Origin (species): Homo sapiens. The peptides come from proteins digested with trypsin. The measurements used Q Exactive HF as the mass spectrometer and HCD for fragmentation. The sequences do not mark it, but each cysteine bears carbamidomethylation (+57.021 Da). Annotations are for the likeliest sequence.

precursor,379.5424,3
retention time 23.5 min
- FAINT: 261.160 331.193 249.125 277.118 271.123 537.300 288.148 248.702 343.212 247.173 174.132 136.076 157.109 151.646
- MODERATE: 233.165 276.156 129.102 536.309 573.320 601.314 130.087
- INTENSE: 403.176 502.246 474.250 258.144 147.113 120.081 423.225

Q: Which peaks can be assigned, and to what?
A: 147.113 -> y(1), 276.156 -> y(2), 423.225 -> y(3), 536.309 -> y(4), 288.148 -> b(2), 403.176 -> b(3), 502.246 -> b(4), 601.314 -> b(5), 129.102 -> y(1)-H2O, 130.087 -> y(1)-NH3, 258.144 -> y(2)-H2O, 271.123 -> b(2)-NH3, 474.250 -> a(4), 573.320 -> a(5), 233.165 -> int(LF-CO), 249.125 -> int(FE-CO), 261.160 -> int(LF), 277.118 -> int(FE), 120.081 -> imm F

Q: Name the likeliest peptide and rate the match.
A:
1) MRDVVLFEK (very strong)

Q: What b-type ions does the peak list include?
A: b2, b3, b4 and b5.

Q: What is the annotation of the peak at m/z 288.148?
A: The ion at m/z 288.148 is b(2), corresponding to the first 2 residues (MR), charge 1+.

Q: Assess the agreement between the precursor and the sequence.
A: m/z (calc) = 379.5426; error = -0.5 ppm.